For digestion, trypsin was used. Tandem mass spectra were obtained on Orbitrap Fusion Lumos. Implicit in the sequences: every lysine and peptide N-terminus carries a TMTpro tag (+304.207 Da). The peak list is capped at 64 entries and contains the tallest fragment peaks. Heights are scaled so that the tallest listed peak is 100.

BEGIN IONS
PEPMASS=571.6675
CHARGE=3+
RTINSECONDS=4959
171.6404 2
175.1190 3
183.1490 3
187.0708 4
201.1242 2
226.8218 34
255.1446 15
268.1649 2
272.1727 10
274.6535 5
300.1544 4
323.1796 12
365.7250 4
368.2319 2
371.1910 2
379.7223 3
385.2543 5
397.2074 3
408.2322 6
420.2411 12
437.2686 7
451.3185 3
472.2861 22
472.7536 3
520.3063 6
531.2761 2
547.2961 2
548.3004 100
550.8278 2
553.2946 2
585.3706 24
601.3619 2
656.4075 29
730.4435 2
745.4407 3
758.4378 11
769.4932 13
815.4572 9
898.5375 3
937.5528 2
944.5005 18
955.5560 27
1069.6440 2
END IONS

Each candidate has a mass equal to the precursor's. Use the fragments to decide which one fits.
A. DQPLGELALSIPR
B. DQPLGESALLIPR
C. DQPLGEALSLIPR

A = DQPLGELALSIPR. Number of matched b and y ions: 14 for A, 11 for B and 12 for C.

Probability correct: 0.99
Labelled peaks: 175.1190 [y1] | 272.1727 [y2] | 385.2543 [y3] | 472.2861 [y4] | 585.3706 [y5] | 656.4075 [y6] | 769.4932 [y7] | 898.5375 [y8] | 955.5560 [y9] | 420.2411 [b1] | 548.3004 [b2] | 758.4378 [b4] | 815.4572 [b5] | 944.5005 [b6] | 255.1446 [y2-NH3] | 368.2319 [y3-NH3] | 937.5528 [y9-H2O] | 531.2761 [b2-NH3] | 520.3063 [a2] | 730.4435 [a4] | 187.0708 [internal-GE] | 201.1242 [internal-LS] | 268.1649 [internal-PLG] | 300.1544 [internal-LGE] | 371.1910 [internal-GELA] | 397.2074 [internal-PLGE]